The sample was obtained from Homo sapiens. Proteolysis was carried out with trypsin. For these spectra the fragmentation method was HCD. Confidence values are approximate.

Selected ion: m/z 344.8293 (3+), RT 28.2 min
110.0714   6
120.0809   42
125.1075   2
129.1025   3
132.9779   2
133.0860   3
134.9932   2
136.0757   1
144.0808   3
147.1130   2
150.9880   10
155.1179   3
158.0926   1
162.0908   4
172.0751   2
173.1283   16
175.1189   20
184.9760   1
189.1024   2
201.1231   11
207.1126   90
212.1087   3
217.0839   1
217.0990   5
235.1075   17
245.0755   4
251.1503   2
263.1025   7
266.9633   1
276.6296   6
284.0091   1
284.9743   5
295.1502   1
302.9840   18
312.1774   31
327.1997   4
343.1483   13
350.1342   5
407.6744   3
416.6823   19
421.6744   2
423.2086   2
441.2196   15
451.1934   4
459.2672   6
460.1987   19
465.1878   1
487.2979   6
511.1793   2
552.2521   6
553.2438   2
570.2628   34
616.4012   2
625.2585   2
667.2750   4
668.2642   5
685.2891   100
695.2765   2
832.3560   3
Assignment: LSFDEEHR
Certainty: 99%
Theoretical neutral mass: 1031.4672 Da
Error: -1.1 ppm
Matched intensity: 84%
Bond coverage: 7 of 7
Neutral mass: 1031.466 Da
Order taken from the database: none
Annotation: 175.1189 y1, 312.1774 y2, 441.2196 y3, 570.2628 y4, 685.2891 y5, 343.1483 y5^2+, 832.3560 y6, 416.6823 y6^2+, 460.1987 y7^2+, 201.1231 b2, 158.0926 y1-NH3, 295.1502 y2-NH3, 423.2086 y3-H2O, 212.1087 y3-H2O^2+, 552.2521 y4-H2O, 276.6296 y4-H2O^2+, 667.2750 y5-H2O, 668.2642 y5-NH3, 407.6744 y6-H2O^2+, 451.1934 y7-H2O^2+, 173.1283 a2, 207.1126 internal SF-CO, 217.0839 internal DE-CO, 217.0990 internal SF-H2O, 235.1075 internal SF, 245.0755 internal DE, 263.1025 internal FD, 350.1342 internal SFD, 511.1793 internal DEEH, 110.0714 immonium H, 120.0809 immonium F